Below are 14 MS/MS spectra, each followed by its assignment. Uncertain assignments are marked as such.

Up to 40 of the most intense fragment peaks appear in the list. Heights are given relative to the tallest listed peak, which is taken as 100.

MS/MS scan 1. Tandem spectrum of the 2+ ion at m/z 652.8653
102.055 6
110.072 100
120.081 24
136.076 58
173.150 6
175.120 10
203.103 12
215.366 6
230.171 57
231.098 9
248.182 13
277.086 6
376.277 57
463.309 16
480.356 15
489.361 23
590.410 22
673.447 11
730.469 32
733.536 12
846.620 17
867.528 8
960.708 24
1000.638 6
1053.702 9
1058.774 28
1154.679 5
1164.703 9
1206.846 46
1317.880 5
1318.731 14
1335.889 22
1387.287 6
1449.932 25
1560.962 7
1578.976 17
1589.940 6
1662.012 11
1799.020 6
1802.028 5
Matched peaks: -
Best hit: unknown

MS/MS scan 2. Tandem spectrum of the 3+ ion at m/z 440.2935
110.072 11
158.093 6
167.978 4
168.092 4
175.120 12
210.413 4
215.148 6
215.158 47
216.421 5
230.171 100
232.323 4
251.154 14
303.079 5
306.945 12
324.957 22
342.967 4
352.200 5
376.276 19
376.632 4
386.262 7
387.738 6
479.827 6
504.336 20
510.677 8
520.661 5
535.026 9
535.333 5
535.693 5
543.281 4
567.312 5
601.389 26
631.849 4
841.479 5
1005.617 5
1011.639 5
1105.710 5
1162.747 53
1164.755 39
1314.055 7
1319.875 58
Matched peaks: -
Best hit: unassigned

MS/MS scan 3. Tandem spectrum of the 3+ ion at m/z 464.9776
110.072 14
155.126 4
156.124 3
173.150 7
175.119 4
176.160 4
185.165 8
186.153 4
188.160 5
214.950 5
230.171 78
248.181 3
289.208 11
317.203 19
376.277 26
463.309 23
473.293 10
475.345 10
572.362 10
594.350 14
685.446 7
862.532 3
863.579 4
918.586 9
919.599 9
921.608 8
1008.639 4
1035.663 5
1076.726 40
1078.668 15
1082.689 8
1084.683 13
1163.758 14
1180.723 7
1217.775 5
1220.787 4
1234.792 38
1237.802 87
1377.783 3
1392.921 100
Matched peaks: -
Best hit: no confident match

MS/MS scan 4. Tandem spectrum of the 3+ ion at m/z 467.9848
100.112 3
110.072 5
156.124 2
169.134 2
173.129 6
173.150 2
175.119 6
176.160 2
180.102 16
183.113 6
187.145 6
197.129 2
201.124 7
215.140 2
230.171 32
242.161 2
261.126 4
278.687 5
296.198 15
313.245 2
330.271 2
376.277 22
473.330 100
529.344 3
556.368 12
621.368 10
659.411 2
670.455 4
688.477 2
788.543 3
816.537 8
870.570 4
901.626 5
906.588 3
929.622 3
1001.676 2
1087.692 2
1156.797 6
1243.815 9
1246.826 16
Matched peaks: -
Best hit: no confident match

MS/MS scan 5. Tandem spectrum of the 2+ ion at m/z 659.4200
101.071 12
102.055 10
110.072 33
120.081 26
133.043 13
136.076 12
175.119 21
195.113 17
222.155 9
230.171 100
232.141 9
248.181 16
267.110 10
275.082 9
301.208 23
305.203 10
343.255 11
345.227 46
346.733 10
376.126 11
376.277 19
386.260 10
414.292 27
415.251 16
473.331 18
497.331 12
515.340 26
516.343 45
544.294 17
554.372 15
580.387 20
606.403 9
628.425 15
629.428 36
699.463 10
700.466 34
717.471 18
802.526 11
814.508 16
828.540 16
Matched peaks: -
Best hit: no reliable match

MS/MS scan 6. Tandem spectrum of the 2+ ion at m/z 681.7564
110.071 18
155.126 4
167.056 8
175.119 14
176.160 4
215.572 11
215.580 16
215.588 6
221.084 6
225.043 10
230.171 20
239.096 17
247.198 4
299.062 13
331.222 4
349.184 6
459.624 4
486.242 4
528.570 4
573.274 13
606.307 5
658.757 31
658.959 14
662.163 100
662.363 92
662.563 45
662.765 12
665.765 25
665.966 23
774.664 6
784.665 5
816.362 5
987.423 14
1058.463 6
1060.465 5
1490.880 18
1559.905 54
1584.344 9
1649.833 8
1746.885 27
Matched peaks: -
Best hit: not identified

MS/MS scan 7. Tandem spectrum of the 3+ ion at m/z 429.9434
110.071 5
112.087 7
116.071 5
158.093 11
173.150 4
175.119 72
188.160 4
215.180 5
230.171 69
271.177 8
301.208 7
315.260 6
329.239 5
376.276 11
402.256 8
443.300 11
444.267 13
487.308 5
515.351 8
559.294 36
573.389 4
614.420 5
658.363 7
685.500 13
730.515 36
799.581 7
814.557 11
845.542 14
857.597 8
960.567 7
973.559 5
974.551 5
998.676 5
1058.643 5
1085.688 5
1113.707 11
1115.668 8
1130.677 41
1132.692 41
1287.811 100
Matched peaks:
  175.12 y1 +R
  814.56 b3 +(tmt)-INK(tmt)
  443.30 b4^2+ +A
  998.68 b5 +L
  1113.71 b6 +D
  158.09 y1-17
  315.26 a1
  1287.81 parent
  112.09 R-17 immonium
  230.17 tag ion
Best hit: (tmt)-INK(tmt)ALDR (confidence 60%)

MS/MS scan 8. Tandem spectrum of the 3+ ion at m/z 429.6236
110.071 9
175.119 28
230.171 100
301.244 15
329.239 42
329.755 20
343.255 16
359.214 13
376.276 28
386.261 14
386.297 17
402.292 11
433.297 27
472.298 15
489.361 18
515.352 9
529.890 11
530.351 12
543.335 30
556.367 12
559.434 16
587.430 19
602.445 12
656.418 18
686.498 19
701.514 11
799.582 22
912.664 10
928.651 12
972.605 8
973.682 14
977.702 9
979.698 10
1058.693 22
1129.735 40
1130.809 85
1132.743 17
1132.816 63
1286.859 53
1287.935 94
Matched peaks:
  175.12 y1 +R
  928.65 y6
  359.21 b1 +(tmt)-E
  472.30 b2 +L
  543.34 b3 +A
  656.42 b4 +L
  515.35 y2-17
  1286.86 parent
  230.17 tag ion
Best hit: (tmt)-ELALVK(tmt)R (confidence 70%)

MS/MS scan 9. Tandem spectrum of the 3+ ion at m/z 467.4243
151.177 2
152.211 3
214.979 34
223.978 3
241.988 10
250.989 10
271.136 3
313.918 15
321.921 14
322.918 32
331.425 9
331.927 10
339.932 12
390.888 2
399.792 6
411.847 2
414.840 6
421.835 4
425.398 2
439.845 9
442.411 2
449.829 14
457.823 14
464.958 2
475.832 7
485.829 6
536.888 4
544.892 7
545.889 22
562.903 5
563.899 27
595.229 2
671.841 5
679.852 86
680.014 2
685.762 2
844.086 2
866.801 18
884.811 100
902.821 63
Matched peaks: -
Best hit: not identified

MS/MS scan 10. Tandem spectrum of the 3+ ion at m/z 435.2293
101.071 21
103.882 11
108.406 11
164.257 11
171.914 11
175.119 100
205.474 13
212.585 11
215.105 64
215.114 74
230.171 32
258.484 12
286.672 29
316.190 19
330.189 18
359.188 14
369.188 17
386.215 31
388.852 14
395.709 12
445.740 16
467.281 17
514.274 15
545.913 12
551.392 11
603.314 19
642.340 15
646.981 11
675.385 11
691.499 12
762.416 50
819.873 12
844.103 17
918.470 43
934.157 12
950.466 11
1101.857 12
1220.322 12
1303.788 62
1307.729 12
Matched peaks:
  175.12 y1 +R
  386.22 y3 +PN
  514.27 y4 +Q
  286.67 b3^2+ +(tmt)-RGE
  330.19 b4^2+ +S
  395.71 b5^2+ +M
  918.47 b6 +Q
  369.19 y3-17
  642.34 b4-17
  101.07 Q immonium
  230.17 tag ion
Best hit: (tmt)-RGESMQPNR (confidence 75%)

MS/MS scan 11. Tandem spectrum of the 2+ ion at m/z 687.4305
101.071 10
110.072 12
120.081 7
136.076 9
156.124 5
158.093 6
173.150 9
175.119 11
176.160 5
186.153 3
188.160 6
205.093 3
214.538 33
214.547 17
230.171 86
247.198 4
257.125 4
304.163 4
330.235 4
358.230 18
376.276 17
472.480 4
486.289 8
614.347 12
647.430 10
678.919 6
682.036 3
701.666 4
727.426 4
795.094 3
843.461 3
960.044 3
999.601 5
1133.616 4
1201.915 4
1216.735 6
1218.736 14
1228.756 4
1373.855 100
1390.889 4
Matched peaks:
  376.28 y1 +K(tmt)
  647.43 y4 +SAL
  358.23 b1 +(tmt)-Q
  486.29 b2 +Q
  614.35 b3 +Q
  727.43 b4 +L
  999.60 y7-17
  330.24 a1
  678.92 parent-17^2+
  1373.86 parent
  101.07 Q immonium
  230.17 tag ion
Best hit: (tmt)-QQQLSALK(tmt) (confidence 75%)

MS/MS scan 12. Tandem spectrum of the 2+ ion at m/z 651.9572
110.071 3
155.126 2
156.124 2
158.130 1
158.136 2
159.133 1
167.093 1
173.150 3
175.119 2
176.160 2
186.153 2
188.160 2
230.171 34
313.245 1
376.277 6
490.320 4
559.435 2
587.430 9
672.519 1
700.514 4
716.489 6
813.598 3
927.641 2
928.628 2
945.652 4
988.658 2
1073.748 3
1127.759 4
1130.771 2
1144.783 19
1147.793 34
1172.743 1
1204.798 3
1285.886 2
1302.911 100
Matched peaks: -
Best hit: no reliable match

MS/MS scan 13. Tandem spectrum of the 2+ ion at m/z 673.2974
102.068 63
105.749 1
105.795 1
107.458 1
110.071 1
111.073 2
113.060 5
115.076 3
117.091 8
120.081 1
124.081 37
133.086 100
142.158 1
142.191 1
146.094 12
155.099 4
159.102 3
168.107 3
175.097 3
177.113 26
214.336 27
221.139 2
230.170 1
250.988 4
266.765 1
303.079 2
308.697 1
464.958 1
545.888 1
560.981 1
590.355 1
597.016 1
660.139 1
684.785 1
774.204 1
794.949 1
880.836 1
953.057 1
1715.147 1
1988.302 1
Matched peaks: -
Best hit: unidentified

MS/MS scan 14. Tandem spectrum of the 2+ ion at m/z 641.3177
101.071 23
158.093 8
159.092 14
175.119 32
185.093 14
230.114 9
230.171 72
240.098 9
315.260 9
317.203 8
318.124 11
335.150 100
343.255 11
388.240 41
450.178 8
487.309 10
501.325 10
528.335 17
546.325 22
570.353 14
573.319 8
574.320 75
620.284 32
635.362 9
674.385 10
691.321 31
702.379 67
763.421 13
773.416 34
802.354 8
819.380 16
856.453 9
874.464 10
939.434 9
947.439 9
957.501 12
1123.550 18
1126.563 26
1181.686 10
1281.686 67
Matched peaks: -
Best hit: none found

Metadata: Material from Homo sapiens was analysed. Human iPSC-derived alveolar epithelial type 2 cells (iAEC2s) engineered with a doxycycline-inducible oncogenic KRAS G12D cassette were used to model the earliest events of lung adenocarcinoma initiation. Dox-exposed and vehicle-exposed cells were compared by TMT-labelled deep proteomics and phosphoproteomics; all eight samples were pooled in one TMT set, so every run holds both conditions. Digestion: trypsin. MS used: Q Exactive HF-X. Note that fragments of known charge are reported as if singly charged.